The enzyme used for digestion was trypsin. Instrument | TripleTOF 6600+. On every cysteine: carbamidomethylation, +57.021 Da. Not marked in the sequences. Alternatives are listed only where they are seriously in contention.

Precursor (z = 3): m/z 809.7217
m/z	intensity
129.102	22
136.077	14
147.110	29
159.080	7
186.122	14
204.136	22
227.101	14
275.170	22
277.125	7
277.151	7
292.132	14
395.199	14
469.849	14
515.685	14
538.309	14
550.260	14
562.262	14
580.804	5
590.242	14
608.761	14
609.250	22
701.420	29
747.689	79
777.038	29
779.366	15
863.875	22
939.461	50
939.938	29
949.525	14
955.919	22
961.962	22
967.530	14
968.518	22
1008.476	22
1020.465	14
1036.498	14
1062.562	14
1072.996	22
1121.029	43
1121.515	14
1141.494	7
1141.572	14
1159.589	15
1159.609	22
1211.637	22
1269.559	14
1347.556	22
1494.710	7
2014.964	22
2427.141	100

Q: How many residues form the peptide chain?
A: Residue count: 22.

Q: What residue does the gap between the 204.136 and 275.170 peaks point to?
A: Subtraction gives 71.034, which matches the residue mass of alanine (A) (71.037).

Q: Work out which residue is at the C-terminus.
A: Lysine, i.e. K.

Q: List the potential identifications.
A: VSPEHGYTESEMLEHLAELAGK
Estimated confidence: very high

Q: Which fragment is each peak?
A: [(147.110, "y1"), (204.136, "y2"), (275.170, "y3"), (701.420, "y7"), (967.530, "y9"), (1211.637, "y11"), (939.461, "y17++"), (2014.964, "y18"), (1121.029, "y20++"), (747.689, "y20+++"), (550.260, "b5"), (608.761, "b11++"), (1347.556, "b12"), (863.875, "b15++"), (955.919, "b17++"), (1020.465, "b18++"), (129.102, "y1-H2O"), (186.122, "y2-H2O"), (949.525, "y9-H2O"), (395.199, "b4-H2O"), (2427.141, "p"), (136.077, "imm. Y")]